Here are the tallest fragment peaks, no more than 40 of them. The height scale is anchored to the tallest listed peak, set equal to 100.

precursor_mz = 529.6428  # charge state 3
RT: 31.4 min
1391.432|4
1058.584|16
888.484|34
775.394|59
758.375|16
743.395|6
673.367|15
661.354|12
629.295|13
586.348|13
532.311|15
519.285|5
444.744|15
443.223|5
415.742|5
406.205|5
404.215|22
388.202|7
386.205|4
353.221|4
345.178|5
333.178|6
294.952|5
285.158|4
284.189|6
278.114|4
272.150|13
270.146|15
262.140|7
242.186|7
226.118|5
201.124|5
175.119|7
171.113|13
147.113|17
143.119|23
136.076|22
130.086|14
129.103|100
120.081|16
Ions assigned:
y(1)-H2O	129.103
y(1)-NH3	130.086
int(IG-CO)	143.119
y(1)	147.113
int(IG)	171.113
int(SI)	201.124
b(2)	242.186
y(2)	262.140
y(3)	333.178
int(SSIG)	345.178
y(4)-H2O	386.205
y(7) 2+	388.202
y(4)	404.215
int(NEKA)	443.223
y(8) 2+	444.744
y(5)	532.311
y(6)	661.354
y(13) 2+	673.367
y(7)-NH3	758.375
y(7)	775.394
y(8)	888.484
y(10)	1058.584
Call: LKSSIGLINEKAADK [99%]
Calculated monoisotopic mass: 1585.9039 Da; Precursor error: +1.7 ppm; Source protein: BPI fold-containing family B member 1 (BPIFB1, Q8TDL5); Location: 317-331; Species: Homo sapiens; Residues the ladder does not order: L1-K2, S3-I5, G6-L7

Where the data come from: Source species: Homo sapiens. Digested with trypsin. The experiment used HCD for fragmentation.